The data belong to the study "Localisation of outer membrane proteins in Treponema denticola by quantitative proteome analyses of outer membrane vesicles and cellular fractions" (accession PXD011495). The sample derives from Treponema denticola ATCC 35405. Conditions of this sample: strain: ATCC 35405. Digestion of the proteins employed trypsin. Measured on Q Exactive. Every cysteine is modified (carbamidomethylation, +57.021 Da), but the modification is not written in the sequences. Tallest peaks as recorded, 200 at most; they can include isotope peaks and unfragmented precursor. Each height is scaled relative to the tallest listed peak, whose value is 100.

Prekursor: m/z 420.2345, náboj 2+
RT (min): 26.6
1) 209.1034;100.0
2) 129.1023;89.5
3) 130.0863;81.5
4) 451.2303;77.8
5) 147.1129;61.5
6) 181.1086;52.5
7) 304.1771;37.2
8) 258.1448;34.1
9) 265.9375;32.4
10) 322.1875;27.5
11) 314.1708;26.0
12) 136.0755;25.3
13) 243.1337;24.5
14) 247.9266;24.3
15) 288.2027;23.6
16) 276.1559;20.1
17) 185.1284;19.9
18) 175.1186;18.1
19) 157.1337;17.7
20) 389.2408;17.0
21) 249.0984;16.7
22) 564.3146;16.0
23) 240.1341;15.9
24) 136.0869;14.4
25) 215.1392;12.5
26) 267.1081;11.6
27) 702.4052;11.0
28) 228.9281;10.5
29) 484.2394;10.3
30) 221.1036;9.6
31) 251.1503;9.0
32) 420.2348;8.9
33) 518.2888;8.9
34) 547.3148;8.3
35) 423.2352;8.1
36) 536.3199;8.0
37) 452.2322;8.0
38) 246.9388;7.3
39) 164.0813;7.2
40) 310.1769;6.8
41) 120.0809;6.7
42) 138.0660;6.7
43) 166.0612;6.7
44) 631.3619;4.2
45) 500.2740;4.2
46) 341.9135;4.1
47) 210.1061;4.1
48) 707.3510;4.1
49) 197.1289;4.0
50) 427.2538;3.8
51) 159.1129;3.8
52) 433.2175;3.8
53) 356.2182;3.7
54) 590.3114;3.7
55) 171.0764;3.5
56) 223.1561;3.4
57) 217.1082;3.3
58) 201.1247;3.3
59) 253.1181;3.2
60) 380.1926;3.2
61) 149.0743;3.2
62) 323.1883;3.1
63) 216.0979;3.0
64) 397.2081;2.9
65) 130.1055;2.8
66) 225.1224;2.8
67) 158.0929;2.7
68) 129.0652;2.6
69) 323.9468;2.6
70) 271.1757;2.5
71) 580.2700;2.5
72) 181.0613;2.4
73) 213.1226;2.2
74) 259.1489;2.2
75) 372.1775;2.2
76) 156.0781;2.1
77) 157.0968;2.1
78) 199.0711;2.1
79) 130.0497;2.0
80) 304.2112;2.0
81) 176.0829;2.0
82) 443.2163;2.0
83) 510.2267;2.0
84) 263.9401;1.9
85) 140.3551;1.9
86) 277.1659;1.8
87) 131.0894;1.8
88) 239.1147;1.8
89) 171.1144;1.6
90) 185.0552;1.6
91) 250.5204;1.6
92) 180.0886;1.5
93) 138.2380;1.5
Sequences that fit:
- HAIELEK, probability 0.99
PTMs: none
Theoretical neutral mass: 838.4549 Da
Bond coverage: 6 of 6
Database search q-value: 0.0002
Protein: tRNA uridine 5-carboxymethylaminomethyl modification enzyme MnmG (mnmG, Q73PH1)
Residues: 110-116
Organism: Treponema denticola
Neutral mass: 838.454 Da
Order not shown by the fragments: none
Matched peaks: 129.10: y1-H2O, 130.09: y1-NH3, 130.11: y1-H2O iso1, 131.09: y1-NH3 iso1, 147.11: y1, 157.13: internal-AI-CO, 181.11: a2, 185.13: internal-AI, 209.10: b2, 210.11: b2 iso1, 215.14: internal-IE-CO, 225.12: internal-IE-H2O, 243.13: internal-IE, 258.14: y2-H2O, 259.15: y2-H2O iso1, 276.16: y2, 304.18: b3-H2O, 314.17: internal-AIE, 322.19: b3, 323.19: b3 iso1, 356.22: internal-IEL, 372.18: internal-ELE, 389.24: y3, 420.23: p 2+, 423.24: a4, 427.25: internal-AIEL, 433.22: b4-H2O, 451.23: b4, 452.23: b4 iso1, 500.27: y4-H2O, 536.32: a5, 564.31: b5, 631.36: y5, 702.41: y6